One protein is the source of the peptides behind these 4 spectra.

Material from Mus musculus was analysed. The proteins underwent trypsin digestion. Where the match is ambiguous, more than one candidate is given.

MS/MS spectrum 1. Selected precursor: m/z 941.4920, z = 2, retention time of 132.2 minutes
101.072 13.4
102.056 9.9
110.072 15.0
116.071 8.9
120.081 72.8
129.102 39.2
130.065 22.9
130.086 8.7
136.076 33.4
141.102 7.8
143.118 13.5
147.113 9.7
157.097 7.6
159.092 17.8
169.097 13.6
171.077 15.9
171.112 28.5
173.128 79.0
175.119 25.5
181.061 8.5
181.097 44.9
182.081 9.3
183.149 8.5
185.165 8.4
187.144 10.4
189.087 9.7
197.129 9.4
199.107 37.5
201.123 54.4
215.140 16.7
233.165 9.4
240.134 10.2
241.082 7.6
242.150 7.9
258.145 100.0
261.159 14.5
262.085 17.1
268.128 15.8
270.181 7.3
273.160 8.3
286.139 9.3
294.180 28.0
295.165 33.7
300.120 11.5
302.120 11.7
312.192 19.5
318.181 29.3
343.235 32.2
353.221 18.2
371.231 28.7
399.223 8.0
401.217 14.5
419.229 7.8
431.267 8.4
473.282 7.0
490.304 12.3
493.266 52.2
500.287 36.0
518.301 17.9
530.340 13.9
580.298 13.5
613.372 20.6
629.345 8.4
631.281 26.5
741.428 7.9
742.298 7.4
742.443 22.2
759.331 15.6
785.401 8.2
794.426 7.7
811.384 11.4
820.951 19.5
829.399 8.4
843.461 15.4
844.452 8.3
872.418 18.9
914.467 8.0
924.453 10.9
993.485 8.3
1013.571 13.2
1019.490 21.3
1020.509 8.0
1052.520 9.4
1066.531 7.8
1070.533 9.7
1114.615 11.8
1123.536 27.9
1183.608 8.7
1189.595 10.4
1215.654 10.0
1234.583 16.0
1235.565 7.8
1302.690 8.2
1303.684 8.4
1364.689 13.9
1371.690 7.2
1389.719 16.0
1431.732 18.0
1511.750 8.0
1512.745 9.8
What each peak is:
y(1) +Y: 182.081
y(2) +L: 295.165
y(4) +PT: 493.266
y(5) +S: 580.298
y(9): 1066.531
y(10) +G: 1123.536
y(12) +LQ: 1364.689
y(13) +F: 1511.750
b(2) +TV: 201.123
b(3) +G: 258.145
b(4) +L: 371.231
b(5) +F: 518.301
b(12): 1302.690
b(13) +S: 1389.719
y(11)-NH3: 1234.583
b(3)-H2O: 240.134
b(4)-H2O: 353.221
b(5)-H2O: 500.287
b(6)-H2O: 613.372
b(7)-H2O: 741.428
b(13)-H2O: 1371.690
b(15)-H2O 2+: 785.401
a(2): 173.128
a(4): 343.235
a(5): 490.304
int(VG-CO): 129.102
int(GL-CO): 143.118
int(VG): 157.097
int(GL): 171.112
int(PT-H2O): 181.097
int(TL-CO): 187.144
int(TL-H2O): 197.129
int(PT): 199.107
int(TL): 215.140
int(LF-CO): 233.165
int(LQ): 242.150
int(LF): 261.159
int(SPT-H2O): 268.128
int(VGL): 270.181
int(SPT): 286.139
int(PTL-H2O): 294.180
int(PTL): 312.192
int(GLF): 318.181
int(SPTL): 399.223
int(GLFL): 431.267
Q immonium: 101.072
F immonium: 120.081
Y immonium: 136.076
W immonium: 159.092
b(12) isotope: 1303.684
y(13) isotope: 1512.745
Leading candidate: TVGLFLQGGKDWSPTLY (0.99)

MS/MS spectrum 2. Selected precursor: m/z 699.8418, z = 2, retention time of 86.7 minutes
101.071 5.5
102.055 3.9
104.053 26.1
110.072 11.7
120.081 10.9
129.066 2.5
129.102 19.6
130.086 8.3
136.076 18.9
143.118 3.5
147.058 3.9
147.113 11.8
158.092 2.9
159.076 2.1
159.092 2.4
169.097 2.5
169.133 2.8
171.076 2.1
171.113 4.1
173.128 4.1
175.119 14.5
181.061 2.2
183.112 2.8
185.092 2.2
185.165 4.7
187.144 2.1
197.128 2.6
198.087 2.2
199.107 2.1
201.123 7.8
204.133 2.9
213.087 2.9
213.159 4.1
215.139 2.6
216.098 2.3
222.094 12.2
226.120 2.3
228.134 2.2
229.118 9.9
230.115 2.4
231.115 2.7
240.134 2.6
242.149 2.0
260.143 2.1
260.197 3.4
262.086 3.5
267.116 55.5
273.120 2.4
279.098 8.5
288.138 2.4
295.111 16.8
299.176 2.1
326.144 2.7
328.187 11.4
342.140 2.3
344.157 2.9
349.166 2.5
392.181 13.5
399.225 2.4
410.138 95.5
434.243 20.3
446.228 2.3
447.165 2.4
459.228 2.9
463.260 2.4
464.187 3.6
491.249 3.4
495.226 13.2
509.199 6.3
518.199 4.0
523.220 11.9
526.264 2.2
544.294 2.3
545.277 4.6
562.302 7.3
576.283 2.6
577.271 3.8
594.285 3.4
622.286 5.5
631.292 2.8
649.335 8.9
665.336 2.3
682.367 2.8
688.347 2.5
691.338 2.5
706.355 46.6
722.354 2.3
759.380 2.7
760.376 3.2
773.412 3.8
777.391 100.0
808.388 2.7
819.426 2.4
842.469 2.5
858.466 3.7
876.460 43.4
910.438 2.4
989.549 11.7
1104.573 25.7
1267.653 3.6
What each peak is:
y(1) +K: 147.113
y(2) +L: 260.197
y(3) +C(pam): 434.243
y(4) +Q: 562.302
y(5) +S: 649.335
y(6) +G: 706.355
y(7) +A: 777.391
y(8) +V: 876.460
y(9) +L: 989.549
y(10) +D: 1104.573
b(2) +MY: 295.111
b(3) +D: 410.138
b(4) +L: 523.220
b(5) +V: 622.286
y(1)-H2O: 129.102
y(1)-NH3: 130.086
y(4)-H2O: 544.294
y(4)-NH3: 545.277
y(6)-H2O: 688.347
y(7)-H2O: 759.380
a(2): 267.116
a(4): 495.226
int(AG): 129.066
int(VA-CO): 143.118
int(VA): 171.113
int(LV-CO): 185.165
int(SQ-H2O): 198.087
int(DL-CO): 201.123
int(LV): 213.159
int(SQ): 216.098
int(VAG): 228.134
int(DL): 229.118
int(C(pam)L-CO): 260.143
int(GSQ): 273.120
int(YD): 279.098
int(C(pam)L): 288.138
int(DLV): 328.187
int(AGSQ): 344.157
int(YDL): 392.181
int(DLVA): 399.225
int(GSQC(pam)): 447.165
int(YDLV): 491.249
Q immonium: 101.071
M immonium: 104.053
Y immonium: 136.076
Leading candidate: MYDLVAGSQC(pam)LK (0.90)

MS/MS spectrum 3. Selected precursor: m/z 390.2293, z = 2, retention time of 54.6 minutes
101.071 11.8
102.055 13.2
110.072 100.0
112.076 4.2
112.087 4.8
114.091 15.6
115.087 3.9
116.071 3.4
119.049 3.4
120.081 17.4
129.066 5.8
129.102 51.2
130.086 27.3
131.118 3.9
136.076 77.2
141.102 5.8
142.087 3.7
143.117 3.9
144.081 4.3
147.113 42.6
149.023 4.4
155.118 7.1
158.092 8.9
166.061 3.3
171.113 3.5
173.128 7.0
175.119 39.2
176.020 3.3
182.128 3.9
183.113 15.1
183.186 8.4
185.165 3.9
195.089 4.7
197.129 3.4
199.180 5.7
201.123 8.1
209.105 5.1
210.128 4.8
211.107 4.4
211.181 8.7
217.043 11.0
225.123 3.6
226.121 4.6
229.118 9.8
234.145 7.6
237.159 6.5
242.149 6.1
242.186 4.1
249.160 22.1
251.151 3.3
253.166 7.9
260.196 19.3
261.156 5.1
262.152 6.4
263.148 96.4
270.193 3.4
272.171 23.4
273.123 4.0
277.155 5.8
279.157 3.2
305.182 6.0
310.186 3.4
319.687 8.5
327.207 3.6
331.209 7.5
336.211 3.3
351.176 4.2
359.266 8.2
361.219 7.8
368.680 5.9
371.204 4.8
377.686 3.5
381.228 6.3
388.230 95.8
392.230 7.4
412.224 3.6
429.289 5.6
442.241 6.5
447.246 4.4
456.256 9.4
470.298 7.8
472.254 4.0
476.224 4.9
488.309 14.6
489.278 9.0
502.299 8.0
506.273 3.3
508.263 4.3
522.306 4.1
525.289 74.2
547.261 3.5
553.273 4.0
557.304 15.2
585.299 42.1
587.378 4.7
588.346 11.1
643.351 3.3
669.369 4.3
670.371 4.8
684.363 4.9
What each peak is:
y(1) +R: 175.119
y(3) +GV: 331.209
y(4) +G: 388.230
y(5) +H: 525.289
y(5) 2+: 263.148
y(6) 2+ +I: 319.687
b(1) +(fo)-L: 142.087
b(3) +IH: 392.230
b(5) +GG: 506.273
y(1)-NH3: 158.092
y(4)-NH3: 371.204
y(5)-NH3: 508.263
b(2)-H2O: 237.159
a(1): 114.091
precursor-H2O 2+: 381.228
int(HGGV): 351.176
H immonium: 110.072
R-NH3 immonium: 112.087
Leading candidate: (fo)-LIHGGVR (0.85)

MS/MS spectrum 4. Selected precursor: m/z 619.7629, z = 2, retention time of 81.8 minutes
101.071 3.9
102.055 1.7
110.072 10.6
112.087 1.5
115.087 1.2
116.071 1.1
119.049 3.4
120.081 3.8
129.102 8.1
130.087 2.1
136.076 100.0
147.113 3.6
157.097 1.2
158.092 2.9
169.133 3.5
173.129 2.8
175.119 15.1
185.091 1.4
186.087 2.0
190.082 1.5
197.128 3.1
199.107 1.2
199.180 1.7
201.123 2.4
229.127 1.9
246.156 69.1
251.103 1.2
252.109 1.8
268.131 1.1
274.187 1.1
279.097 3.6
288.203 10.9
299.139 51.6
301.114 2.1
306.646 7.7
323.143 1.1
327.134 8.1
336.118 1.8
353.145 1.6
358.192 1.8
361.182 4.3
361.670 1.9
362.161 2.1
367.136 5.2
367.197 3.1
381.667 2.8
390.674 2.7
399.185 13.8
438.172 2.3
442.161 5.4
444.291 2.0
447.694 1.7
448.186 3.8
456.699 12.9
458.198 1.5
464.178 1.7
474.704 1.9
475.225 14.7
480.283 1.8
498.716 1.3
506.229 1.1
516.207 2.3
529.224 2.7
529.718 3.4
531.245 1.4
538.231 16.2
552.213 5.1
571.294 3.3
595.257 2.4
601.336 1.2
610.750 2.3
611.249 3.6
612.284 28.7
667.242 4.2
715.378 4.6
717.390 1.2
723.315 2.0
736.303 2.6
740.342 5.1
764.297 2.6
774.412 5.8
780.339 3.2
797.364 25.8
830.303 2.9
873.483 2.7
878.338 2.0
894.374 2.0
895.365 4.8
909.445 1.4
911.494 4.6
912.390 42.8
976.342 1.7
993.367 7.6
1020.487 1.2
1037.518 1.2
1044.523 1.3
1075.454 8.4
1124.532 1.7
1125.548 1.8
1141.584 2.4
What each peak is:
y(1) +R: 175.119
y(2) +A: 246.156
y(3) +D: 361.182
y(4) +N: 475.225
y(5) +H: 612.284
y(5) 2+: 306.646
y(6) +Q: 740.342
y(7) +G: 797.364
y(7) 2+: 399.185
y(8) +D: 912.390
y(8) 2+: 456.699
y(9) +Y: 1075.454
y(9) 2+: 538.231
b(2) +YY: 327.134
b(3) +D: 442.161
b(6) +GQH: 764.297
b(7) +N: 878.338
b(8) +D: 993.367
y(1)-NH3: 158.092
y(2)-NH3: 229.127
y(4)-NH3: 458.198
y(5)-NH3: 595.257
y(6)-NH3: 723.315
y(6)-H2O 2+: 361.670
y(6)-NH3 2+: 362.161
y(7)-NH3: 780.339
y(7)-NH3 2+: 390.674
y(8)-H2O: 894.374
y(8)-NH3: 895.365
y(8)-H2O 2+: 447.694
y(8)-NH3 2+: 448.186
y(9)-H2O 2+: 529.224
y(9)-NH3 2+: 529.718
b(8)-NH3: 976.342
a(2): 299.139
a(6): 736.303
precursor-NH3 2+: 611.249
int(GQ): 186.087
int(YD-CO): 251.103
int(HN): 252.109
int(YD): 279.097
int(DGQ): 301.114
int(YDG): 336.118
int(HND): 367.136
int(DGQH): 438.172
int(YDGQ): 464.178
Q immonium: 101.071
H immonium: 110.072
R-NH3 immonium: 112.087
Y immonium: 136.076
Leading candidate: YYDGQHNDAR (0.99)

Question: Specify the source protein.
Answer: Glycerol-3-phosphate dehydrogenase, mitochondrial (Gpd2, Q64521).

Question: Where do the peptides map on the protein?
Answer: LIHGGVR (114-120), MYDLVAGSQCLK (179-190), YYDGQHNDAR (218-227), TVGLFLQGGKDWSPTLY (464-480).

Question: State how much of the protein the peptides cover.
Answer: Sequence coverage is 6% (46 of 727 residues).